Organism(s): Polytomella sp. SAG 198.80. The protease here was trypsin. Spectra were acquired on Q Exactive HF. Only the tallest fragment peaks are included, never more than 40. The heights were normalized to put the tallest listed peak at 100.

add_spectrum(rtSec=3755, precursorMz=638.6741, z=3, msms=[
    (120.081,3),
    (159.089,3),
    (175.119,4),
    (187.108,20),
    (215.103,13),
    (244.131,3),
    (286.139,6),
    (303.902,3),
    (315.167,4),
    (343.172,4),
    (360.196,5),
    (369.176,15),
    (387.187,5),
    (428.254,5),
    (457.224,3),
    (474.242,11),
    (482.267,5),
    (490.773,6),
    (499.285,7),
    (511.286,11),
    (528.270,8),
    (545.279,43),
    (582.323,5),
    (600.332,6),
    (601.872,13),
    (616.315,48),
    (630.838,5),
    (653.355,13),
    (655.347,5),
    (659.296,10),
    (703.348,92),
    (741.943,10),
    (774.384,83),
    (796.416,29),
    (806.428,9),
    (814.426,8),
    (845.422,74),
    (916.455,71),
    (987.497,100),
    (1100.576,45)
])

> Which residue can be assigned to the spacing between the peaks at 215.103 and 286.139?
A gap of 71.036 fits alanine (A), residue mass 71.037.

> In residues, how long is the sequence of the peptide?
The peptide is 22 residues long.

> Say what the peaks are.
175.12 (y1 +R); 360.20 (y4 +GGA); 474.24 (y5 +N); 545.28 (y6 +A); 616.32 (y7 +A); 703.35 (y8 +S); 774.38 (y9 +A); 845.42 (y10 +A); 916.46 (y11 +A); 987.50 (y12 +A); 1100.58 (y13 +I); 600.33 (y21(3+)); 215.10 (b2 +DV); 286.14 (b3 +A); 387.19 (b4 +T); 814.43 (b9); 343.17 (y4-NH3); 806.43 (y19-NH3(2+)); 369.18 (b4-H2O); 796.42 (b9-H2O); 187.11 (a2); 244.13 (int(TAA)); 315.17 (int(TAAA))

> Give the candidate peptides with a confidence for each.
DVATLTAAAIAAAASAANGGAR
ID confidence: confident